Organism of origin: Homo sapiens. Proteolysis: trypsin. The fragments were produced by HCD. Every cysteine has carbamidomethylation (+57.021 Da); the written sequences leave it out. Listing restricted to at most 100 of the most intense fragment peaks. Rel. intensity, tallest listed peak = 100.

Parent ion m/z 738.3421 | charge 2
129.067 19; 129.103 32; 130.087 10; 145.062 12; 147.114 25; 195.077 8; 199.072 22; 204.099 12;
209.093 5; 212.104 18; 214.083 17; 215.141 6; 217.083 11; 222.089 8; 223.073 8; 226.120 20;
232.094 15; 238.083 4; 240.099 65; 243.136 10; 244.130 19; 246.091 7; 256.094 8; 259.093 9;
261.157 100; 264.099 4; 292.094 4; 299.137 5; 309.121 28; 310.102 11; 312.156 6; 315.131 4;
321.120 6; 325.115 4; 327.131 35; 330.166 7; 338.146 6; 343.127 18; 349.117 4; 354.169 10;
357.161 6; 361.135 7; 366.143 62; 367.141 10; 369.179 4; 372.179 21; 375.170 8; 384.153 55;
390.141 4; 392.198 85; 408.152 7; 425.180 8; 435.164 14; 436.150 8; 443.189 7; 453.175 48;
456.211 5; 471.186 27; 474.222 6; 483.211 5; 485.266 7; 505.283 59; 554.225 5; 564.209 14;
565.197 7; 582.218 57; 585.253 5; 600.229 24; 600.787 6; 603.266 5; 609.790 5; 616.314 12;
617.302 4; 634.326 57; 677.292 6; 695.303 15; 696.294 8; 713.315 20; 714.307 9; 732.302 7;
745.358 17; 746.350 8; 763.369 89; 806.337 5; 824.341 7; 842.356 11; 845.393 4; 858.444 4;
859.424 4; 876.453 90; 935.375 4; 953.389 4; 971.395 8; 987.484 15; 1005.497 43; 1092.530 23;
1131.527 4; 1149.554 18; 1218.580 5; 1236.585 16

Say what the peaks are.
261.157 -> y2 | 876.453 -> y7 | 763.369 -> y6 | 392.198 -> y3 | 240.099 -> b2 | 366.143 -> b4-H2O | 505.283 -> y4 | 582.218 -> b6-H2O | 634.326 -> y5 | 384.153 -> b4 | 453.175 -> b5-H2O | 1005.497 -> y8 | 327.131 -> b3 | 129.103 -> y1-H2O | 309.121 -> b3-H2O | 471.186 -> b5 | 147.114 -> y1 | 600.229 -> b6 | 1092.530 -> y9 | 199.072 -> int(SE-H2O) | 372.179 -> int(ELE) | 713.315 -> b7 | 244.130 -> y2-NH3 | 1149.554 -> y10 | 212.104 -> a2 | 214.083 -> int(SGS-H2O) | 745.358 -> y6-H2O | 1236.585 -> y11 | 695.303 -> b7-H2O | 987.484 -> y8-H2O | 232.094 -> int(SGS) | 616.314 -> y5-H2O | 145.062 -> int(SG) | 842.356 -> b8 | 310.102 -> b3-NH3 | 217.083 -> int(SE) | 243.136 -> int(EL) | 130.087 -> y1-NH3 | 354.169 -> int(ELE-H2O) | 259.093 -> int(EE) | 222.089 -> b2-H2O | 971.395 -> b9 | 223.073 -> b2-NH3 | 746.350 -> y6-NH3 | 375.170 -> y3-NH3 | 246.091 -> int(MN) | 443.189 -> a5 | 485.266 -> int(LEEL) | 361.135 -> int(SGSE) | 824.341 -> b8-H2O | 330.166 -> int(SEL) | 312.156 -> int(SEL-H2O) | 215.141 -> int(EL-CO) | 609.790 -> y11-H2O++ | 299.137 -> a3 | 1218.580 -> y11-H2O | 859.424 -> y7-NH3 | 953.389 -> b9-H2O | 617.302 -> y5-NH3 | 858.444 -> y7-H2O

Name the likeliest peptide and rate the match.
[Gln->pyro-Glu]-QQSGSELEELMNK
Certainty: very strong

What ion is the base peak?
The peak at m/z 261.157 belongs to y2, i.e. the last 2 residues (NK), charge 1+.